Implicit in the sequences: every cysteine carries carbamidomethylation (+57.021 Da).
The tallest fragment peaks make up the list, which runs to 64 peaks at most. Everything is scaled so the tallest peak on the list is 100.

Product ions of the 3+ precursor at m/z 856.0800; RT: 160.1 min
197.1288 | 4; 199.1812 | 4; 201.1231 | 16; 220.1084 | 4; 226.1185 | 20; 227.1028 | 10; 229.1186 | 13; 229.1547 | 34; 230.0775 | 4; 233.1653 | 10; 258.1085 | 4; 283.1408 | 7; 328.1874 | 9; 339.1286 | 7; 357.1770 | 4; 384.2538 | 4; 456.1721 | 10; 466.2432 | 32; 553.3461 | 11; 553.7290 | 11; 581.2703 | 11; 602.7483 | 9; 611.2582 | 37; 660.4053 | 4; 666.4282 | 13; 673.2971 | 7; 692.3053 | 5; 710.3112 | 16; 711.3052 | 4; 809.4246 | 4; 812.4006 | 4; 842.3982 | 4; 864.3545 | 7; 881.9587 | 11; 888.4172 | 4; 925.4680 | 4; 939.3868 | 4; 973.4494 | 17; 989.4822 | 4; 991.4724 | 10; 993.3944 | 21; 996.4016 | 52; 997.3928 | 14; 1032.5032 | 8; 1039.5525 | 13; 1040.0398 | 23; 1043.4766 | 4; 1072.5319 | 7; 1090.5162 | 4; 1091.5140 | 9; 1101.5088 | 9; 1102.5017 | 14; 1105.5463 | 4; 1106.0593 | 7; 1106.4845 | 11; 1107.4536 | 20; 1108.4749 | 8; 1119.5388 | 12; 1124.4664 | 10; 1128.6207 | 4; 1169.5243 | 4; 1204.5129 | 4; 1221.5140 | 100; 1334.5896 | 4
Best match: IDVINGNTYEIIPQGGGDEDGYAR (prob. 90%)
Modified residues: none | Molecular formula: C110H168N30O41 | Theoretical neutral mass: 2565.1983 Da | Precursor mass error: +7.7 ppm | Matched intensity: 58% | Protein match: N-acetylgalactosaminyltransferase 7 (GALNT7, Q86SF2) | Precursor neutral mass: 2565.218 Da | Order not fixed by the main ion series: I1-D2, I4-E10, G16-D18, G21-R24
Marked peaks: {"1221.5140": "y12", "996.4016": "y10", "611.2582": "y12^2", "466.2432": "y4", "226.1185": "internal PQ", "1107.4536": "y11-NH3", "973.4494": "b9-NH3", "710.3112": "y6", "201.1231": "a2", "1102.5017": "b10-NH3", "229.1186": "b2", "1119.5388": "b10", "553.7290": "y11-H2O^2", "581.2703": "y5", "1124.4664": "y11", "602.7483": "y12-NH3^2", "328.1874": "b3", "1101.5088": "b10-H2O", "864.3545": "y8-H2O", "283.1408": "internal PQG", "692.3053": "y6-H2O", "939.3868": "y9", "809.4246": "b8-H2O", "230.0775": "internal GGD", "1334.5896": "y13"}

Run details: Species of origin: Homo sapiens. Fragmentation was carried out by HCD.